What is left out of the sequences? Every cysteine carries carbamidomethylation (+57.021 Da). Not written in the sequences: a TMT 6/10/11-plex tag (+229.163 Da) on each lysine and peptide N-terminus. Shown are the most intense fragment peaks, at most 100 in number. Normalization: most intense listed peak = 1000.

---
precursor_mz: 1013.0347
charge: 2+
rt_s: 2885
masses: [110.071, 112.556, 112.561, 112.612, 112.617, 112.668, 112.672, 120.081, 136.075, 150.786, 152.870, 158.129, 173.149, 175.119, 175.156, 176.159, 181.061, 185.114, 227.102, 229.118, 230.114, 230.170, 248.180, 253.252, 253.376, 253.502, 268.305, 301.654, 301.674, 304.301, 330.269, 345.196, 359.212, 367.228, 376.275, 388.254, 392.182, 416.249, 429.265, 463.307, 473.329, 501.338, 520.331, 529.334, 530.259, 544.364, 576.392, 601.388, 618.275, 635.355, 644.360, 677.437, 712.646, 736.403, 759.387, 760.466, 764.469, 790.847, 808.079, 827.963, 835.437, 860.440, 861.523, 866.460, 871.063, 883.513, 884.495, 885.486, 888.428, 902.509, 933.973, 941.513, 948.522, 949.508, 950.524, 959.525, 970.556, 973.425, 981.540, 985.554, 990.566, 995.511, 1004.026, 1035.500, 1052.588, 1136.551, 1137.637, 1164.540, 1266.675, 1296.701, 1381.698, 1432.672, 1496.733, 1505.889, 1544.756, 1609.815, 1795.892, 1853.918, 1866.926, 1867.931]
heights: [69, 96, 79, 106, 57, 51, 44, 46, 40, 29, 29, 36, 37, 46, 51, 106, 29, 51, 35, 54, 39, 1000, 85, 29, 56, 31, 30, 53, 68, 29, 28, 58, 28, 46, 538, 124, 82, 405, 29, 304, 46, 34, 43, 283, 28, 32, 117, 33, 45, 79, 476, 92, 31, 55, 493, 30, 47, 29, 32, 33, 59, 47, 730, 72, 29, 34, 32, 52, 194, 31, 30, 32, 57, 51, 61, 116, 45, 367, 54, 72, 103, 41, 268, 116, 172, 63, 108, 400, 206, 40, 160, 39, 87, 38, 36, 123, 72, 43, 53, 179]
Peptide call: WIDDEFQ[+0.9840]PSTLSK [0.99]
Modified residues: deamidation on Q7
Elemental formula: C87[13C]8H143N17[15N]2O29
Mass error: +2.0 ppm
Matched intensity: 62%
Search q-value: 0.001
Neutral mass: 2024.055 Da
Fragment annotation: 120.081 -> imm(F); 227.102 -> int Q[+0.9840]P; 229.118 -> int ID; 230.170 -> whole tag; 376.275 -> y1; 388.254 -> a1; 416.249 -> b1; 463.307 -> y2; 501.338 -> a2; 529.334 -> b2; 576.392 -> y3; 644.360 -> b3; 677.437 -> y4; 759.387 -> b4; 764.469 -> y5; 860.440 -> a5; 861.523 -> y6; 888.428 -> b5; 990.566 -> y7; 1004.026 -> precursor-18(2+); 1035.500 -> b6; 1136.551 -> a7; 1137.637 -> y8; 1164.540 -> b7; 1266.675 -> y9; 1381.698 -> y10; 1496.733 -> y11; 1544.756 -> b11-18; 1609.815 -> y12

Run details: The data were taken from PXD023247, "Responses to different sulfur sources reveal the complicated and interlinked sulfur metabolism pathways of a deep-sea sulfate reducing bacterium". Source species: Oceanidesulfovibrio marinus. Cells lysed by sonication in 8 M urea; reduced, alkylated, trypsin digested; TMT labelled, pooled; high-pH reverse-phase fractionation; nanoLC-MS/MS on Q Exactive Plus, NSI positive mode, data-dependent acquisition. Sample conditions: run type: fraction series; strain: CS1; material: cells. Peptides were generated by digestion with trypsin. The instrument was Q Exactive Plus, and the fragmentation method was HCD.